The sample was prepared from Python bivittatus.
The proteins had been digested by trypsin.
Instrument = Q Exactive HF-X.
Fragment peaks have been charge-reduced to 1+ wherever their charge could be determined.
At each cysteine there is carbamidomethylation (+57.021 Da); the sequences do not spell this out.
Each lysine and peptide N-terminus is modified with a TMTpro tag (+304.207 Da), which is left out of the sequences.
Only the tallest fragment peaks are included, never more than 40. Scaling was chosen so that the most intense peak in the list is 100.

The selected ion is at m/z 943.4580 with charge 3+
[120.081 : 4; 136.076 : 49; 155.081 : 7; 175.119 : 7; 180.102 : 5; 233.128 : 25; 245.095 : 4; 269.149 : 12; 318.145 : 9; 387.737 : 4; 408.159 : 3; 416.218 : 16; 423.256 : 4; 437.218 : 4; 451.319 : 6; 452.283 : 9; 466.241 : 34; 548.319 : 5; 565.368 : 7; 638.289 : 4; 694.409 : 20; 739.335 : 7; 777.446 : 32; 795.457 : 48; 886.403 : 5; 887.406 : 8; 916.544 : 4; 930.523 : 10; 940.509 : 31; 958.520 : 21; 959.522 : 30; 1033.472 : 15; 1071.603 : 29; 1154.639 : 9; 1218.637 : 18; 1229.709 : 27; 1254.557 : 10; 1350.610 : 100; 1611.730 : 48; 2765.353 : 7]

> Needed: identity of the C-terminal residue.
It is arginine (R).

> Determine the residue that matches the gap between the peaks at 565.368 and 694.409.
The separation is 129.041, consistent with glutamate (E) at residue mass 129.043.

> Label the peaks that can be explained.
F immonium (120.081), Y immonium (136.076), internal-PG (155.081), y1 (175.119), internal-M[Oxidation]P (245.095), internal-YPG (318.145), internal-M[Oxidation]PY (408.159), b1 (452.283), y4 (466.241), b2 (565.368), y6 (638.289), b3 (694.409), y7 (739.335), b4-H2O (777.446), b4 (795.457), y8 (886.403), a5 (930.523), b5-H2O (940.509), b5 (958.520), y9 (1033.472), b6 (1071.603), b7-CH4SO (1154.639), b7 (1218.637), y12 (1350.610)

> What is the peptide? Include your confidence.
* FLETYLM[Oxidation]PYPGYFFTGDGAYR (confidence 99%)

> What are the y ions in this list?
y1, y4, y6, y7, y8, y9 and y12.

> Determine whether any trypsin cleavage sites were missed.
Zero missed sites.